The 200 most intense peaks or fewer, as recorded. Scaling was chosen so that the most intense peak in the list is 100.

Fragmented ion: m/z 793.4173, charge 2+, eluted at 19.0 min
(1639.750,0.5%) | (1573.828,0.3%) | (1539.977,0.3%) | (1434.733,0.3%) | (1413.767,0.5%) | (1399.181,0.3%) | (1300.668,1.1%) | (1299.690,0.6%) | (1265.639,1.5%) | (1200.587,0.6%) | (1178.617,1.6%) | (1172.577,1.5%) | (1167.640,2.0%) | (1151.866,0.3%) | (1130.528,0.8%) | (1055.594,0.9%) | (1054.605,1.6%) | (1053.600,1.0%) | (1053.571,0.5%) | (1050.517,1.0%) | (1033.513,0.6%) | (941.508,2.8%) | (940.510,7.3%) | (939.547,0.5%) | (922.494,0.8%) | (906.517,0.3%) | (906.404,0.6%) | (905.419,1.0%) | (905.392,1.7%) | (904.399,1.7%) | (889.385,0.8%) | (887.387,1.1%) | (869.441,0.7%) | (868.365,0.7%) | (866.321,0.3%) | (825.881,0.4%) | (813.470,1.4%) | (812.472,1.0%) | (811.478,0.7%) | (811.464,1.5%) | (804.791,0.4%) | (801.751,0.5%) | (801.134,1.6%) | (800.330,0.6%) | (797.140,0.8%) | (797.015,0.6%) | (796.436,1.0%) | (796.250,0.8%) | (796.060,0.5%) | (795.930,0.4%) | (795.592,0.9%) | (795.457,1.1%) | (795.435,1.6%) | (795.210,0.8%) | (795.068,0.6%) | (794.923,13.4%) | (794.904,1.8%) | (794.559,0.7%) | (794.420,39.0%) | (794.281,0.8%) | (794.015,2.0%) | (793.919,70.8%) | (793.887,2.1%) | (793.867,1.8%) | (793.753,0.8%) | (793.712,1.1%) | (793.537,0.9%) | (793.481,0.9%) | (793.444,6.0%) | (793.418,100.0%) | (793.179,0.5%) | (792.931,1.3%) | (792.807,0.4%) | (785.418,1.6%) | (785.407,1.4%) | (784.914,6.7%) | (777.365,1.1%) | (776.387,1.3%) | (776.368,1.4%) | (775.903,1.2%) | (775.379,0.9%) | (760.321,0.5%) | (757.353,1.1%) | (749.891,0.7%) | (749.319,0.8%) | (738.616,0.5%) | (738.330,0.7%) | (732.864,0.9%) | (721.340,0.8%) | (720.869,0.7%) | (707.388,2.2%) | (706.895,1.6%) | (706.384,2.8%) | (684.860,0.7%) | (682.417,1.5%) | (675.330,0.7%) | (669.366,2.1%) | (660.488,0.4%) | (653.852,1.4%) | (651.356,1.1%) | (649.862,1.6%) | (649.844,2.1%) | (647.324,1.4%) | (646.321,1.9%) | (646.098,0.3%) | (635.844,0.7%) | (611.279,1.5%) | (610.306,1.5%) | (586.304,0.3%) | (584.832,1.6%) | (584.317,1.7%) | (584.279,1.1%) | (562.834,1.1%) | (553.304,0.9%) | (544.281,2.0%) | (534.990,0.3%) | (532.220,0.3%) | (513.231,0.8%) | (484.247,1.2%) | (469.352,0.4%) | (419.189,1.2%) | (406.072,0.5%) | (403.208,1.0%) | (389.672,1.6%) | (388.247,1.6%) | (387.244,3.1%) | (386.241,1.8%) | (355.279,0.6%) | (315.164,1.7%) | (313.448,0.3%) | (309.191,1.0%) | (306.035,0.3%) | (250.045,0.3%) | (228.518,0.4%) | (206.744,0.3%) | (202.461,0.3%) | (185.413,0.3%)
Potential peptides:
1. SSLMNLEEKPAPAAK	almost certain
PTMs: none | Share of listed intensity explained: 39% | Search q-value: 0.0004 | Protein's organism: Mus musculus | Precursor neutral mass: 1584.820 Da
Labelled peaks: 386.24 y(4) | 419.19 b(4) | 584.32 y(11)++ | 646.32 b(6) | 647.32 b(6) 13C | 649.84 y(12)++ | 682.42 y(7) | 706.38 y(13)++ | 749.89 y(14)++ | 757.35 b(7)-H2O | 775.38 b(7) | 784.91 prec-NH3++ | 785.42 prec-NH3++ 13C | 793.42 prec++ | 811.46 y(8) | 812.47 y(8) 13C | 887.39 b(8)-NH3 | 904.40 b(8) | 922.49 y(9)-H2O | 940.51 y(9) | 941.51 y(9) 13C | 1053.60 y(10) | 1167.64 y(11) | 1200.59 b(11)

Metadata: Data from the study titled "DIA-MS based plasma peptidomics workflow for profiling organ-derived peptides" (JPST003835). The origin of the sample is Mus musculus. The sample: material: liver; extract: endogenous peptide extract. Undigested sample; no protease applied. The peptides were measured on timsTOF HT.